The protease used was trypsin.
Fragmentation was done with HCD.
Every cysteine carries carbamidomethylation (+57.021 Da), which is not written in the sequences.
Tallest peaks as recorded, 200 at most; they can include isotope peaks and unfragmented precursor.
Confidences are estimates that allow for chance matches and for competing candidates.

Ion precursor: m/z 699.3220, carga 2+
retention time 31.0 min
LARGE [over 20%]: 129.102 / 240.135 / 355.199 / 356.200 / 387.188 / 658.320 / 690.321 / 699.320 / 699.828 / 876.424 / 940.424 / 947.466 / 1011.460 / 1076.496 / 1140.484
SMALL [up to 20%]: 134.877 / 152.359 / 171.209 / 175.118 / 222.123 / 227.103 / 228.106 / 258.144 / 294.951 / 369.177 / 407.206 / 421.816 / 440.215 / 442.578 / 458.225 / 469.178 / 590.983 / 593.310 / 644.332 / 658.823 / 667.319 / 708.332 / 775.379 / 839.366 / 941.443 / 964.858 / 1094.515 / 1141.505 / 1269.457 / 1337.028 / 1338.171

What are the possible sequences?
EKEATMDAVM[Oxidation]TR
Est. probability: 0.99
Lower-ranked matches: none close

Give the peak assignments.
- 175.118: y1
- 240.135: b2-H2O
- 258.144: b2
- 369.177: b3-H2O
- 387.188: b3
- 440.215: b4-H2O
- 458.225: b4
- 593.310: y5
- 644.332: y6-CH4SO
- 690.321: b6
- 699.320: prec^2
- 699.828: prec^2 13C
- 708.332: y6
- 775.379: y7-CH4SO
- 839.366: y7
- 876.424: y8-CH4SO
- 940.424: y8
- 947.466: y9-CH4SO
- 1011.460: y9
- 1140.484: y10

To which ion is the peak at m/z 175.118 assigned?
m/z: 175.118 | Ion: y1 | Description: the last residue (R), charge 1+

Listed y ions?
y1, y5, y6, y7, y8, y9 and y10.

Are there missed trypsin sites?
The count is 1, after K2.